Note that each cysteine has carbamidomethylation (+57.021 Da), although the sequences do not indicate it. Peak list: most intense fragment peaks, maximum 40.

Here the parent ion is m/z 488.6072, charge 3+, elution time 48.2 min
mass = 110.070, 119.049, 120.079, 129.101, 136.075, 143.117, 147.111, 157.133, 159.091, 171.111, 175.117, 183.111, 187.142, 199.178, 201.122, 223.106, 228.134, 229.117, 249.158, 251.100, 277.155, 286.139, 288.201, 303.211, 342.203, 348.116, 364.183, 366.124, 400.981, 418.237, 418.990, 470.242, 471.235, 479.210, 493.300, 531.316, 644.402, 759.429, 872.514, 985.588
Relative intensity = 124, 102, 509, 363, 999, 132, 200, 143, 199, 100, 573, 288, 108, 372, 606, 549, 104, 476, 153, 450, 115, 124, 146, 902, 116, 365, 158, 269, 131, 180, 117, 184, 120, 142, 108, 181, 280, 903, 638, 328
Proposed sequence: LDSYLIDLIDKR
Certainty: confident, 99%
Modified residues: none | Error: -2.3 ppm | Matched intensity: 67% | Cleavages seen: 9 of 11 | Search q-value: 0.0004 | Neutral mass: 1462.800 Da | Residues whose order the peaks leave open: L1-D2, S3-Y4
Peak assignments:
y1: 175.12
y2: 303.21
y3: 418.24
y4: 531.32
y5: 644.40
y6: 759.43
y7: 872.51
y8: 985.59
y8^2: 493.30
b2: 229.12
b4: 479.21
a2: 201.12
internal SY-28: 223.11
internal SY: 251.10
internal DSY-18: 348.12
internal SYL: 364.18
internal DSY: 366.12
imm Y: 136.08

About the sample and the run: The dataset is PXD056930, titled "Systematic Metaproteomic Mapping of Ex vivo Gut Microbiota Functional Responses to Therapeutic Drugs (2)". Experimental condition: organism: human gut metagenome; material: feces (ex vivo cultured gut microbiota). Peptides were produced with trypsin as the protease. Spectra from Orbitrap Exploris 480, fragmentation method HCD.